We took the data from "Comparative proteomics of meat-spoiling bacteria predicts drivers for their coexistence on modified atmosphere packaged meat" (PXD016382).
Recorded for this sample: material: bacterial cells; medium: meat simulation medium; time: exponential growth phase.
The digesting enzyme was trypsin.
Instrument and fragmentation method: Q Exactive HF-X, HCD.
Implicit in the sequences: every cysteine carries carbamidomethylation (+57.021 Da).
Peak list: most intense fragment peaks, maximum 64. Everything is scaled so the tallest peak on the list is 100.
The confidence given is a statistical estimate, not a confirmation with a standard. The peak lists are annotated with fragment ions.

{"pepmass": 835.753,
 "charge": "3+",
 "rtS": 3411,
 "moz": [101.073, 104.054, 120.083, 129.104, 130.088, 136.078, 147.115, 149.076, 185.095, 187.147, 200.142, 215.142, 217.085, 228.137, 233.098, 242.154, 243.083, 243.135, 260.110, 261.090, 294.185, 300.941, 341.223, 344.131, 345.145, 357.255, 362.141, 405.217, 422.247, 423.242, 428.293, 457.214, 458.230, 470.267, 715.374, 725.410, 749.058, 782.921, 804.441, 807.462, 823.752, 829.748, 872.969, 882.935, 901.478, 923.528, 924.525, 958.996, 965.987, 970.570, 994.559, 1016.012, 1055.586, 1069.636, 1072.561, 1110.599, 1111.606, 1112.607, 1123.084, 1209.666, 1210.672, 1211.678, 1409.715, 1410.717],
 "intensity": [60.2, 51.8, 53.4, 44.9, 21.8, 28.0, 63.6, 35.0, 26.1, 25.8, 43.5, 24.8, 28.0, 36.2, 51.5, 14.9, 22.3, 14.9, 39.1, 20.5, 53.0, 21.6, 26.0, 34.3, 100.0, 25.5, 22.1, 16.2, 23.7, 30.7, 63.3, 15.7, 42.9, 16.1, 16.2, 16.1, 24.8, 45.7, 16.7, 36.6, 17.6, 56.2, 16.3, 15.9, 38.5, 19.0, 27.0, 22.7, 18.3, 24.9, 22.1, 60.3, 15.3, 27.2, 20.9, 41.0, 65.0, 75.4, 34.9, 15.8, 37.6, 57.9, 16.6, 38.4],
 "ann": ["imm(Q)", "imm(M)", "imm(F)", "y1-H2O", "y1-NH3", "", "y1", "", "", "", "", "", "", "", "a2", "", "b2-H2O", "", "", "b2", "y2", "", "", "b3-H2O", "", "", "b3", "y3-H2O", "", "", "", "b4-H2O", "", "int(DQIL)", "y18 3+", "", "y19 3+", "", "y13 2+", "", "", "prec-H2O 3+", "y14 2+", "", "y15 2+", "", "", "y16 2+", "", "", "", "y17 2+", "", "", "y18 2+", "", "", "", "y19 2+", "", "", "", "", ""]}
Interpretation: EMTLNDGHTFVRPDQILDEFK (prob. 90%)
Mods: none
Formula: C110H169N29O36S
Monoisotopic mass: 2504.2006 Da
Matched intensity: 40%
Organism: Carnobacterium maltaromaticum